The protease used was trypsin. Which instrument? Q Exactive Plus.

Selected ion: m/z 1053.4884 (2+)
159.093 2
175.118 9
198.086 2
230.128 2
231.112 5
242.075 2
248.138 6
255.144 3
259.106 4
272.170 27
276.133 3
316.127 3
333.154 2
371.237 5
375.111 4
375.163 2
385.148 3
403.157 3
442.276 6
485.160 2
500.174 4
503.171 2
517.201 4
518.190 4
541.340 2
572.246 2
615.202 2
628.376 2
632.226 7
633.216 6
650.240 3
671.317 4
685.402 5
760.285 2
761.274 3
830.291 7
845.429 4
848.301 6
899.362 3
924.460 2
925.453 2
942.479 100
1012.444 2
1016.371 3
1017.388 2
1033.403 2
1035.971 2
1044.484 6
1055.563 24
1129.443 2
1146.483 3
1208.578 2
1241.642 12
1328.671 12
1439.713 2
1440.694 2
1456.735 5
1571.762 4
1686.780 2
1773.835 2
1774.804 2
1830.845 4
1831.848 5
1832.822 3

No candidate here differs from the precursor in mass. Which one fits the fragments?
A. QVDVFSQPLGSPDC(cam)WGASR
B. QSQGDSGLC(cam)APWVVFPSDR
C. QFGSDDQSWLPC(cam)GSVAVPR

The answer is C, QFGSDDQSWLPC(cam)GSVAVPR.

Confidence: near certain
Labelled peaks: 159.093 immonium W | 175.118 y1 | 248.138 a2 | 255.144 y2-17 | 259.106 b2-17 | 272.170 y2 | 276.133 b2 | 316.127 b3-17 | 333.154 b3 | 371.237 y3 | 375.111 GSDD internal | 403.157 b4-17 | 442.276 y4 | 517.201 b5-18 | 518.190 b5-17 | 541.340 y5 | 572.246 PC(cam)GSVA internal | 628.376 y6 | 632.226 b6-18 | 633.216 b6-17 | 650.240 b6 | 685.402 y7 | 760.285 b7-18 | 761.274 b7-17 | 845.429 y8 | 848.301 b8-17 | 924.460 y9-18 | 925.453 y9-17 | 942.479 y9 | 1033.403 b9-18 | 1044.484 p-18^2 | 1055.563 y10 | 1146.483 b10-18 | 1241.642 y11 | 1328.671 y12 | 1439.713 y13-17 | 1456.735 y13 | 1571.762 y14 | 1686.780 y15 | 1773.835 y16 | 1830.845 y17 | 1831.848 y17 13C